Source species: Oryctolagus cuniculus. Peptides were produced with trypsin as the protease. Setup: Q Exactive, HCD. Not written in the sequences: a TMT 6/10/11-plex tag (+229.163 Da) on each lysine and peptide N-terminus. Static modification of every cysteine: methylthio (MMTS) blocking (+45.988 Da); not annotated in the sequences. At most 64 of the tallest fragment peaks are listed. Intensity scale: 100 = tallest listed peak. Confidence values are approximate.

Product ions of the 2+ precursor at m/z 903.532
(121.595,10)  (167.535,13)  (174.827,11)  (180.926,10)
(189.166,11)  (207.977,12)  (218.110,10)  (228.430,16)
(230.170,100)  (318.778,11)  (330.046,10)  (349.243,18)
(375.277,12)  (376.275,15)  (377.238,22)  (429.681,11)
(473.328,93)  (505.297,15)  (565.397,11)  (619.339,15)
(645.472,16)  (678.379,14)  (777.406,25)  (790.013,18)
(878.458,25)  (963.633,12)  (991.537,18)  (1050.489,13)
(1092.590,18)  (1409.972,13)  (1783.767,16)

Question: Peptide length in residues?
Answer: 12 residues long.

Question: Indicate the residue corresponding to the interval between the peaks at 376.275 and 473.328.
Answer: Difference 97.053, in line with proline (P) (residue mass 97.053).

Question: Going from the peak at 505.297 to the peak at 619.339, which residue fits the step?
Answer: Gap: 114.042 | Match: asparagine (N) | Residue mass: 114.043

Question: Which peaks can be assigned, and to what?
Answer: 376.28 -> y1 +K, 473.33 -> y2 +P, 377.24 -> b1 +F, 505.30 -> b2 +Q, 619.34 -> b3 +N, 777.41 -> b5 +SA, 878.46 -> b6 +T, 991.54 -> b7 +L, 1092.59 -> b8 +T, 349.24 -> a1, 230.17 -> cleaved tag

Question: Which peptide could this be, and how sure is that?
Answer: FQNSATLTIQPK
ID confidence: firm, 99%
Alternatives: nothing close

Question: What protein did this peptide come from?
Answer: Complement C5 (C5, G1SPF9), residues 79 to 90.

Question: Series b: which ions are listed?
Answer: b1, b2, b3, b5, b6, b7 and b8.

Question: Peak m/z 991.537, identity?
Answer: The signal at m/z 991.537 is annotated b7: the first 7 residues (FQNSATL), charge 1+.